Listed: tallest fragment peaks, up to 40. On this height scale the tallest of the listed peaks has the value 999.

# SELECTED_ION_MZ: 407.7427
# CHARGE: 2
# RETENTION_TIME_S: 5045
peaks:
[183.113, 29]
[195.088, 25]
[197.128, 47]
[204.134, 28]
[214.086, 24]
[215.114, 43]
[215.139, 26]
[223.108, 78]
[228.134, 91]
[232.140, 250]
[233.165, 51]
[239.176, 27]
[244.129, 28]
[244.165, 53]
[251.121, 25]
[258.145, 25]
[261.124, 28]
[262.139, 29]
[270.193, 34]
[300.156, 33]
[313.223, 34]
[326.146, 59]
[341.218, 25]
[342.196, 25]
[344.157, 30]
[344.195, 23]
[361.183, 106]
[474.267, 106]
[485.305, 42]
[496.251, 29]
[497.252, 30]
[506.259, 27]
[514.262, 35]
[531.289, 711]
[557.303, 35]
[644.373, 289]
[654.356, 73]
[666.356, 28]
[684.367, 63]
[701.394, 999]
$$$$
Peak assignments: y7+ = 701.39, y5+ = 531.29, y6+ = 644.37, y2+ = 232.14, y3+ = 361.18, y4+ = 474.27, GLG internal = 228.13, y7-NH3+ = 684.37, y2-NH3+ = 215.11, y5-NH3+ = 514.26, a4+ = 313.22, GLE internal = 300.16, y3-NH3+ = 344.16, y7-H2O++ = 342.20, b4+ = 341.22
Suggested sequence: IGLGLEGR
Conf.: confident, 99%
Precursor error: -0.0 ppm; Backbone bonds with an ion: 6 of 7; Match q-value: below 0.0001; Source protein: Mannose-1-phosphate guanylyltransferase, putative (CT2159, Q8KAK1); Location: 297-304; Order not fixed by the main ion series: G7-R8

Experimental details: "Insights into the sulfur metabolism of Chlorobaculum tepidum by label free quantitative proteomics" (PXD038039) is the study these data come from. The sample was obtained from Chlorobaculum tepidum TLS. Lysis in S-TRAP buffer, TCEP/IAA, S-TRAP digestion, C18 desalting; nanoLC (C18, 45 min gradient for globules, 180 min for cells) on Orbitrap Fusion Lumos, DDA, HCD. Recorded for this sample: material: whole cell lysate; time: 20 hours post incubation. Digestion protease: trypsin. These are HCD spectra.